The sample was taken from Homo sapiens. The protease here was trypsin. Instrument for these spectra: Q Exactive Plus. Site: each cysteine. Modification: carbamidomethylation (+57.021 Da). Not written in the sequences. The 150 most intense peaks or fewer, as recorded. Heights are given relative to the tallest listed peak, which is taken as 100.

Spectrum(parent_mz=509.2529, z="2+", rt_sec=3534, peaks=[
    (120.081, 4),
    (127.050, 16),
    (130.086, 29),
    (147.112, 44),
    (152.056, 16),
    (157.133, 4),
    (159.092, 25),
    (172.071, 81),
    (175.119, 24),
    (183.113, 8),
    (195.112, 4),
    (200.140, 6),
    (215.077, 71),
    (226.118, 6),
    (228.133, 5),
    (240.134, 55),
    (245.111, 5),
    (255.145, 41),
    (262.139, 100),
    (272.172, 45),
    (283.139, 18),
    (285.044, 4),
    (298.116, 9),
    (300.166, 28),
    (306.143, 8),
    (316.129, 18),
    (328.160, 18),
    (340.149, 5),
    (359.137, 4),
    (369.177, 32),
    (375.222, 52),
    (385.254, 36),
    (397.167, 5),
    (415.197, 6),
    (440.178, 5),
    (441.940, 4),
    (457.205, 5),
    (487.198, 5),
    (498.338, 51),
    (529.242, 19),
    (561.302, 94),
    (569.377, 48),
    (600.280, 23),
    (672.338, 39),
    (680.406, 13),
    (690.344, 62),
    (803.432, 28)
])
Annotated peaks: 130.086 y1-NH3; 147.112 y1; 159.092 W immonium; 200.140 internal NL-CO; 215.077 b2; 228.133 internal NL; 245.111 y2-NH3; 262.139 y2; 298.116 internal EW-H2O; 300.166 a3; 316.129 internal EW; 328.160 b3; 375.222 y3; 415.197 internal WLD; 440.178 b4-NH3; 457.205 b4; 561.302 y4; 672.338 y5-H2O; 690.344 y5; 803.432 y6
Proposed peptide: [+43.0058]-GNLEWLDK, probability 0.90
Modifications: carbamylation on the N-terminus | Elemental formula: C45H68N12O15 | Calculated monoisotopic mass: 1016.4927 Da | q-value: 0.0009 | Organism: Homo sapiens | Precursor neutral mass: 1016.491 Da